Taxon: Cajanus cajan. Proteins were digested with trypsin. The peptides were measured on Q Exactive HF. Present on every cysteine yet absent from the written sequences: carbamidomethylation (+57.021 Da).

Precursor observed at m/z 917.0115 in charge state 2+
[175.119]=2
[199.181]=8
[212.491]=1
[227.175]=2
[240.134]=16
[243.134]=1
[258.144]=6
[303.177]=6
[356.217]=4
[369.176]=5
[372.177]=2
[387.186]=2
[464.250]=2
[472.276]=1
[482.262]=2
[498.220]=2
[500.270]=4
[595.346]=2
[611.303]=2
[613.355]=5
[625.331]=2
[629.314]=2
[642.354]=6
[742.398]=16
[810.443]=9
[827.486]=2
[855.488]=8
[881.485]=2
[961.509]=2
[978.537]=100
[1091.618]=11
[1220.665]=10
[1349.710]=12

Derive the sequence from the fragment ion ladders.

The precursor m/z of 917.0115 at charge 2+ translates to a neutral mass of 1832.008 Da.

y ladder, read from the C-terminal end, beginning with water plus a proton (19.018):
y1 175.119: +156.101 = R
y2 303.177: +128.058 = Q
y? 642.354: +339.177 = a gap of unknown composition
y? 810.443: +168.089 = possibly A + P
y? 881.485: +71.042 = A
y? 978.537: +97.052 = P
y? 1091.618: +113.081 = L/I
y? 1220.665: +129.047 = E
y? 1349.710: +129.045 = E
Remaining mass between the last y ion and MH+: 483.31 = a gap of unknown composition

b series | from N-terminus | start H+ (1.007):
b2 227.175: +226.168 = a mass that would fit L/I + L/I
b3 356.217: +129.042 = E
b5 613.355: +257.138 = possibly E + K, or R + T
b6 742.398: +129.043 = E
b7 855.488: +113.090 = L/I

Between the cleavages of b 356.217 and y 1349.710, by the precursor mass: 128.10 = K

These singly charged ions give only part of the sequence: <226.168>EKEELPA<168.089><339.177>QR. Each L may be isoleucine.

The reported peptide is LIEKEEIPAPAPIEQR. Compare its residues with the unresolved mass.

226.168 Da is LI, whose residues add up to 226.168.
168.089 Da is PA, whose residues add up to 168.090.
339.177 Da is PIE, whose residues add up to 339.179.
Its calculated mass is 1832.004 Da, and the precursor gives 1832.008.

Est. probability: 99%
Peak identities: 175.119 [y1], 199.181 [a2], 227.175 [b2], 240.134 [APA internal], 243.134 [IE internal], 258.144 [EK internal], 303.177 [y2], 356.217 [b3], 369.176 [EKE-H2O internal], 372.177 [EEI internal], 387.186 [EKE internal], 500.270 [IEKE internal], 595.346 [b5-H2O], 613.355 [b5], 625.331 [y5-NH3], 642.354 [y5], 742.398 [b6], 810.443 [y7], 827.486 [a7], 855.488 [b7], 881.485 [y8], 961.509 [y9-NH3], 978.537 [y9], 1091.618 [y10], 1220.665 [y11], 1349.710 [y12]